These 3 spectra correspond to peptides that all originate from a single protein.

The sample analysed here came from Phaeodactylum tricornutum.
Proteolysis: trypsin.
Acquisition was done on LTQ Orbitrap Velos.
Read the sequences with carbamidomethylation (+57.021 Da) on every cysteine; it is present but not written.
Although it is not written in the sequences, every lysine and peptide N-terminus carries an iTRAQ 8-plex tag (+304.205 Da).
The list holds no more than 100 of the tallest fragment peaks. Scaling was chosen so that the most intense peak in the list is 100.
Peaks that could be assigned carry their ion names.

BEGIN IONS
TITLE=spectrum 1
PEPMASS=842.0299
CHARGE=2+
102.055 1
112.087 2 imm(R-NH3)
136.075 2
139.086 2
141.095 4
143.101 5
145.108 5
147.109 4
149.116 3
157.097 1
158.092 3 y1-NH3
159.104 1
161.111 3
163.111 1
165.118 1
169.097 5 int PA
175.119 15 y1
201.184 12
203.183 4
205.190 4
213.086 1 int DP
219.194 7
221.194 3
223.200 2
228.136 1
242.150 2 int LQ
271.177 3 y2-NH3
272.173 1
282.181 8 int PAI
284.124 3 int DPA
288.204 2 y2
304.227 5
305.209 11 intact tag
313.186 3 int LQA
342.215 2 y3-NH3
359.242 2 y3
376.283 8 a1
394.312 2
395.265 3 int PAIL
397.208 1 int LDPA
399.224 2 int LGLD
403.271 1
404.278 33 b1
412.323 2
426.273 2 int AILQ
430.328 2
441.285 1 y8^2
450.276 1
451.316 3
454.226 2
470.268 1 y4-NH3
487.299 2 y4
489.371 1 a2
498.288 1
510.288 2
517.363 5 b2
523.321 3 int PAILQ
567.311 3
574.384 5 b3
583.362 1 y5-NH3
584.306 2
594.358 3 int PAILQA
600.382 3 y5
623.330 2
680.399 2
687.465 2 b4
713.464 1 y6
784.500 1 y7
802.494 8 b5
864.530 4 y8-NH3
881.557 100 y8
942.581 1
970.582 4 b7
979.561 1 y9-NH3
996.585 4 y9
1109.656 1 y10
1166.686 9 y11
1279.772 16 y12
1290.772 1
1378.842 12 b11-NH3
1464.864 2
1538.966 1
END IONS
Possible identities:
* VLGLDPAILQALR | confident, 99%

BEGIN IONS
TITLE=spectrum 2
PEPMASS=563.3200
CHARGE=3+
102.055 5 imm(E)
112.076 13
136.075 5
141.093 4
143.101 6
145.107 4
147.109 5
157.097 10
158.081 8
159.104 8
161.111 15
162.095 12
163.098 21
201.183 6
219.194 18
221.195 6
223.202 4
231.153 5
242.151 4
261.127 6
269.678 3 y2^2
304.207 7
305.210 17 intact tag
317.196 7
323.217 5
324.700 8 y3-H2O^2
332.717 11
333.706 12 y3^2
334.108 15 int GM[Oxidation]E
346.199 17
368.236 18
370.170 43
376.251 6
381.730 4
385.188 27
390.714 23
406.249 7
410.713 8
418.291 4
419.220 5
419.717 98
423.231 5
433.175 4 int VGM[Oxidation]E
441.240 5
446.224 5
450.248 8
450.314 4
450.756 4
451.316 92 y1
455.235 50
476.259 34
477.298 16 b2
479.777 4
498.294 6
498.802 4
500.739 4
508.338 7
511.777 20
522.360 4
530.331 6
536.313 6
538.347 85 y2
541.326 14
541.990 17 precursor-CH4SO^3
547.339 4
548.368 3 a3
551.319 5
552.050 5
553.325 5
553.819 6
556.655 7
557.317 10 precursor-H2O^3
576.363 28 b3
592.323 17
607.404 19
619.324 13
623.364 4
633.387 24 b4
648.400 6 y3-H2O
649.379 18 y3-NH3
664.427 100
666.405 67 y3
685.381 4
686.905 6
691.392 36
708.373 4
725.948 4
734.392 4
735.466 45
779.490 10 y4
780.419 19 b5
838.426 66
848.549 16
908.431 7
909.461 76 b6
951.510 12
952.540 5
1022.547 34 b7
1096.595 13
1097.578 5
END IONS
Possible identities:
* TAVGM[Oxidation]ELQSK | confident, 99%

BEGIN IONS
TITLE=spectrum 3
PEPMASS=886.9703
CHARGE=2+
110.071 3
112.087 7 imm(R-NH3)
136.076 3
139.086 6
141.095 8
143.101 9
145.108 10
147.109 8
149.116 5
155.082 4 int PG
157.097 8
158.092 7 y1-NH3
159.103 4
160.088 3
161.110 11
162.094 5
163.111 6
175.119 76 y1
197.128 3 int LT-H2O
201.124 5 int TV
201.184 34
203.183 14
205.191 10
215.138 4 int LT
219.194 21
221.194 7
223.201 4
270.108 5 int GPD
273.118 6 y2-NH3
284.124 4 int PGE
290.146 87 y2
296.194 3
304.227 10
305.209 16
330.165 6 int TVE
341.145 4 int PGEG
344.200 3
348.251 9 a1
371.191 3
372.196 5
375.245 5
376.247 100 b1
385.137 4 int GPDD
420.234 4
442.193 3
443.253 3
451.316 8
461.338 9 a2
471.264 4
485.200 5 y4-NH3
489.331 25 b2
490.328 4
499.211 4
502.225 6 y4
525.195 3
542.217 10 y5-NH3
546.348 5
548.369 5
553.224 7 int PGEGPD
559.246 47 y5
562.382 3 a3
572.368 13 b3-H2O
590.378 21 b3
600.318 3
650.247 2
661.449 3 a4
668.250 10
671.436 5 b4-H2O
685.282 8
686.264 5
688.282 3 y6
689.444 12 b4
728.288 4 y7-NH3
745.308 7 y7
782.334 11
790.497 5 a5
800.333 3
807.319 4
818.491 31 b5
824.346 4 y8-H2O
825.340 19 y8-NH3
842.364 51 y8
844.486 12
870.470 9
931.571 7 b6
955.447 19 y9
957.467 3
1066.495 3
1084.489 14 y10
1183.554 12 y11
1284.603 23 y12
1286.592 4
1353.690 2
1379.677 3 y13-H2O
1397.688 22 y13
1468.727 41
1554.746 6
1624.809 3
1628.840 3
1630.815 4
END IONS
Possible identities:
* ALTVEIPGEGPDDR | confident, 99%

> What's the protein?
Rubisco LSMT substrate-binding domain-containing protein (PHATRDRAFT_37749, B7G3N0).

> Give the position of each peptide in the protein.
ALTVEIPGEGPDDR (139-152), VLGLDPAILQALR (469-481), TAVGMELQSK (520-529).

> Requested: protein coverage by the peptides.
A total of 37 of 579 residues (6%).